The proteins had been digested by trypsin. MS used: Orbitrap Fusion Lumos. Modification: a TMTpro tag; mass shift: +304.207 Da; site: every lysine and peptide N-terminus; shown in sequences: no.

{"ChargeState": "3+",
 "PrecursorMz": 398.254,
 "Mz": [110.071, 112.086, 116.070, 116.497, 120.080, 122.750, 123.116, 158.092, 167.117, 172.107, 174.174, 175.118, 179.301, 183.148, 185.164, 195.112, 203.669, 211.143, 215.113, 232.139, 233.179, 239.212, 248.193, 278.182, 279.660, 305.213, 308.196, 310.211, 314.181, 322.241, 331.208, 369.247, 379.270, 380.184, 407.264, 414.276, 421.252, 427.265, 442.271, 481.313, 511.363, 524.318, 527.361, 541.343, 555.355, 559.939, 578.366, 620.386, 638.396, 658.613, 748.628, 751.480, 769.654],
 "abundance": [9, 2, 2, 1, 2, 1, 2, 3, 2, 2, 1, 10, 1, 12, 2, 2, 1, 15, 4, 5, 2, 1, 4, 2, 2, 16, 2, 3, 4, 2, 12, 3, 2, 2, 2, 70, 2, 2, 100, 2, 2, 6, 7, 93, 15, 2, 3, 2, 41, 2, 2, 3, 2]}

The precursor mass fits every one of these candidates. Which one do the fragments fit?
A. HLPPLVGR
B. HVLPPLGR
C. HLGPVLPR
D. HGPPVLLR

The answer is A. Matches among the b and y ions: 10 for A, 6 for B, 6 for C and 3 for D.

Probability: 99%
Fragment ions: imm H at 110.071; imm R-NH3 at 112.086; y1-NH3+ at 158.092; internal PP-CO at 167.117; y1+ at 175.118; internal LP-CO at 183.148; internal PP at 195.112; internal LP at 211.143; y2-NH3+ at 215.113; y2+ at 232.139; b2++ at 278.182; intact tag at 305.213; internal LPP at 308.196; internal PLV at 310.211; y3-NH3+ at 314.181; y3+ at 331.208; internal PPLV at 407.264; a1+ at 414.276; y4-NH3+ at 427.265; b1+ at 442.271; b6++ at 481.313; y5-NH3+ at 524.318; a2+ at 527.361; y5+ at 541.343; b2+ at 555.355; y6+ at 638.396; y7+ at 751.480